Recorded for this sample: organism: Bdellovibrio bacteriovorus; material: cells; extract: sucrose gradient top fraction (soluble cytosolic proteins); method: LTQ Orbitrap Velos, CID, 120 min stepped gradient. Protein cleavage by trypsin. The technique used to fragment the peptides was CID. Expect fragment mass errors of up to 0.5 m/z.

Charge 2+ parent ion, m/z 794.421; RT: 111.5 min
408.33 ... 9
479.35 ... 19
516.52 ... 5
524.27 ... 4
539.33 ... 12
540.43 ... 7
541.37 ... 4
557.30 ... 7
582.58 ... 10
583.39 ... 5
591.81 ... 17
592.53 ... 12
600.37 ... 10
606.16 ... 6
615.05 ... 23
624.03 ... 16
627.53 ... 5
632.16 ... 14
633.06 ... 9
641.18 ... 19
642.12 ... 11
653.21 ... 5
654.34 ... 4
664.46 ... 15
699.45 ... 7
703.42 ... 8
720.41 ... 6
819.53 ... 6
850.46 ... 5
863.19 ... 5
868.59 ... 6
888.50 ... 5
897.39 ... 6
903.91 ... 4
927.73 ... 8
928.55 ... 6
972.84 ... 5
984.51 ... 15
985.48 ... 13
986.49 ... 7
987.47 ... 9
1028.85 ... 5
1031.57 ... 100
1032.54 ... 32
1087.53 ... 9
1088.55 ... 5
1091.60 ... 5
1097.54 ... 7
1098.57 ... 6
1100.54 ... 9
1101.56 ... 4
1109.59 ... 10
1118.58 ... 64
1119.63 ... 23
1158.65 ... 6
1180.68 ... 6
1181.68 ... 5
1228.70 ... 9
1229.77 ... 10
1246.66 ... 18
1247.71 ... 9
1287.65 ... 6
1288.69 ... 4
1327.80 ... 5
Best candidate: ELVQSPDVQIAFNK
Match probability: 99%
Modified residues: none
Elemental formula: C71H114N18O23
Share of listed intensity explained: 58%
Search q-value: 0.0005
Taxon: Bdellovibrio bacteriovorus
Neutral mass: 1586.827 Da
Peak assignments: y3+ = 408.33, y4+ = 479.35, b5-H2O+ = 539.33, b5+ = 557.30, y5+ = 592.53, y11-H2O++ = 615.05, y11++ = 624.03, b6+ = 654.34, y6-NH3+ = 703.42, y6+ = 720.41, y7+ = 819.53, b8-H2O+ = 850.46, b8+ = 868.59, y9+ = 1031.57, y9+ 13C = 1032.54, b10-H2O+ = 1091.60, y10-H2O+ = 1100.54, b10+ = 1109.59, y10+ = 1118.58, y10+ 13C = 1119.63, b11+ = 1180.68, b11+ 13C = 1181.68, y11-H2O+ = 1228.70, y11+ = 1246.66, y11+ 13C = 1247.71